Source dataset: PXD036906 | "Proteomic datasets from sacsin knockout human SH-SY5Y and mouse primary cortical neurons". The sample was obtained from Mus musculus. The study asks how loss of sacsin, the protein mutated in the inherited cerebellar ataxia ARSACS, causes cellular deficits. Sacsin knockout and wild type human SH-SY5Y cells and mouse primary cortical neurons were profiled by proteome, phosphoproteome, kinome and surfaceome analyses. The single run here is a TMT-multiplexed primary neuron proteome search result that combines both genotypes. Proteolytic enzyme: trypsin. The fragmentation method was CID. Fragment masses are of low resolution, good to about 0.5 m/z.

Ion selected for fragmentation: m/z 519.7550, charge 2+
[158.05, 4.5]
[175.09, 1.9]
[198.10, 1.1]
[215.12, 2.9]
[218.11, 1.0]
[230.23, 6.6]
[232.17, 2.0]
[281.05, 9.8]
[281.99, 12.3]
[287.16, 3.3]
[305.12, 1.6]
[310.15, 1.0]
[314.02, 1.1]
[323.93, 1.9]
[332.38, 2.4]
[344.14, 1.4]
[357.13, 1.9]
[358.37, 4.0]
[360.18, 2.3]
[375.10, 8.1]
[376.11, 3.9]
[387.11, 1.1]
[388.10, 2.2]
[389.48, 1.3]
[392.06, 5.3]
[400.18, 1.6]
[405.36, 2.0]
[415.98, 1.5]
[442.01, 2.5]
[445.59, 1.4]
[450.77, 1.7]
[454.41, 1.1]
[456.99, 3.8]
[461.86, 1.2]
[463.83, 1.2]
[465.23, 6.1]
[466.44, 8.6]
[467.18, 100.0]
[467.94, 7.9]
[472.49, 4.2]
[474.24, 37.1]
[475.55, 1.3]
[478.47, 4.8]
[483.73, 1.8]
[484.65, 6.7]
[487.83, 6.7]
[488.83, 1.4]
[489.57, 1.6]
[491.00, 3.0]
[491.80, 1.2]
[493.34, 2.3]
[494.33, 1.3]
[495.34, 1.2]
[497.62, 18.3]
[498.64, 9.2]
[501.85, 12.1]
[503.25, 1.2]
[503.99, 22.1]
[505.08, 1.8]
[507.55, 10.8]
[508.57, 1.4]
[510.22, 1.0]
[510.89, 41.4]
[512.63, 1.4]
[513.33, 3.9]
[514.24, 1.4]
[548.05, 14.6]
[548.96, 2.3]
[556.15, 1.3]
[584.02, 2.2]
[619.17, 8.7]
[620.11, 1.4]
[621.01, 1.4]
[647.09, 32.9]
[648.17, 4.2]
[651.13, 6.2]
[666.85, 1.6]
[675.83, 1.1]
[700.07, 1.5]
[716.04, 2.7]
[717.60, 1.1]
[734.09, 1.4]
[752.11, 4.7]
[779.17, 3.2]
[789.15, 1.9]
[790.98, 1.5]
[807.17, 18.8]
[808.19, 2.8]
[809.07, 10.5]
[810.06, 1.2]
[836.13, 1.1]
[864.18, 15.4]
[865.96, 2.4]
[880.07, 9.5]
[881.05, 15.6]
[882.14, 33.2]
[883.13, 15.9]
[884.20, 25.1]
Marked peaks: 287.16 [b1] | 360.18 [a2] | 375.10 [y3-NH3] | 388.10 [b2] | 392.06 [y3] | 491.00 [y4] | 491.80 [y4 isotope] | 510.89 [prec-H2O++] | 548.05 [b3] | 548.96 [b3 isotope] | 619.17 [a4] | 647.09 [b4] | 648.17 [b4 isotope] | 651.13 [y5] | 752.11 [y6] | 779.17 [a5] | 807.17 [b5] | 808.19 [b5 isotope] | 864.18 [b6]
Candidates: {"(tmt)-GTC(cam)VC(cam)GR": 0.99}
Chemical formula: C37[13C]4H72N13[15N]O13S2; Theoretical neutral mass: 1037.4949 Da; Error: +0.5 ppm; Bond coverage: 6 of 6; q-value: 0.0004; Protein: Integrin beta-8 (Itgb8, Q0VBD0); Position in protein: 604-610; Organism: Mus musculus; Measured neutral mass: 1037.495 Da